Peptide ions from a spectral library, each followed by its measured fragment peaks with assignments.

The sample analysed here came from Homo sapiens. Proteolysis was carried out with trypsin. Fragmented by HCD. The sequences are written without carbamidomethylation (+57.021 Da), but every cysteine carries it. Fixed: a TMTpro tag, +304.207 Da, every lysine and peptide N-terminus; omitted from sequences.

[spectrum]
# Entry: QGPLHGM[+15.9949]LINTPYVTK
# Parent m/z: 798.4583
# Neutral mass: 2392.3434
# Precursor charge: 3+
"peak_mz","RA %","annotation"
"110.071","56","imm(H)"
"120.081","6",""
"136.075","7","imm(Y)"
"159.091","3",""
"175.119","8",""
"195.087","7","internal HG"
"205.064","4","internal GM[+15.9949]"
"216.098","3","internal NT"
"223.082","4",""
"227.756","5",""
"230.171","12",""
"232.177","3",""
"233.128","10","internal PY-CO"
"261.123","15","internal PY"
"305.216","13","whole tag"
"318.147","5","internal GM[+15.9949]L"
"388.289","6",""
"405.252","16",""
"419.249","37","b5 2+"
"433.274","18","b1"
"447.256","4",""
"447.759","100","b6 2+"
"451.321","37","y1"
"455.757","4",""
"456.279","5","y5 2+"
"475.279","6",""
"489.277","45",""
"490.295","11","b2"
"499.282","6",""
"512.272","4","b7-H2O 2+"
"513.280","14",""
"515.351","4",""
"520.777","5",""
"521.277","86","b7 2+"
"531.822","10",""
"540.761","4",""
"545.819","20",""
"552.368","59","y2"
"555.824","3",""
"563.821","27","y7 2+"
"569.821","9",""
"577.817","26","b8 2+"
"588.362","6",""
"602.361","7",""
"620.367","8","y8 2+"
"634.363","9","b9 2+"
"651.436","38","y3"
"659.381","9",""
"672.435","22","a4"
"691.380","7","b10 2+"
"699.432","5",""
"700.430","59","b4"
"700.905","6",""
"732.900","5","b11-H2O 2+"
"765.426","7",""
"809.495","10","a5"
"814.499","12","y4"
"837.488","21","b5"
"894.511","8","b6"
"911.551","57","y5"
"927.547","5",""
"1012.599","5","y6"
"1126.639","9","y7"
"1154.641","3","b8"
Confidence: confident

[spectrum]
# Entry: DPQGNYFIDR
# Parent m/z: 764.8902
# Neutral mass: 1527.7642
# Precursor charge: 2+
"peak_mz","RA %","annotation"
"110.071","4",""
"112.087","2","imm(R-NH3)"
"116.071","2",""
"120.081","5","imm(F)"
"123.283","5",""
"123.395","2",""
"136.076","7","imm(Y)"
"158.092","3","y1-NH3"
"175.119","34","y1"
"175.129","1",""
"226.119","4","internal PQ"
"227.744","1",""
"227.758","1",""
"230.172","3",""
"273.119","3","y2-NH3"
"274.187","1",""
"283.141","2","internal PQG"
"305.215","2","whole tag"
"335.134","1","internal GNY"
"348.256","2",""
"380.156","2",""
"386.202","2","y3-NH3"
"397.182","3","internal PQGN"
"420.242","32","b1"
"451.321","2",""
"482.201","1","internal GNYF"
"532.250","2",""
"550.297","2","y4"
"560.244","3","internal PQGNY"
"645.349","3","b3"
"690.286","2",""
"702.374","2","b4"
"707.314","3","internal PQGNYF"
"713.359","3","y5"
"803.372","2",""
"810.379","3","y6-NH3"
"816.416","6","b5"
"820.398","2",""
"827.404","2","y6"
"884.427","3","y7"
"935.420","5",""
"951.487","1","a6"
"979.483","4","b6"
"1012.482","2","y8"
"1049.503","2",""
"1074.500","1",""
"1091.525","4","y9-H2O"
"1092.514","8","y9-NH3"
"1109.535","100","y9"
"1126.537","2","b7"
"1197.531","1",""
"1198.533","1",""
"1199.528","2",""
"1299.602","1",""
"1350.601","2",""
"1351.617","2",""
"1353.625","2",""
"1354.641","3","b9"
"1356.629","2",""
"1366.635","2",""
"1367.629","6",""
"1368.627","8",""
"1371.642","10",""
"1373.647","12",""
Confidence: confident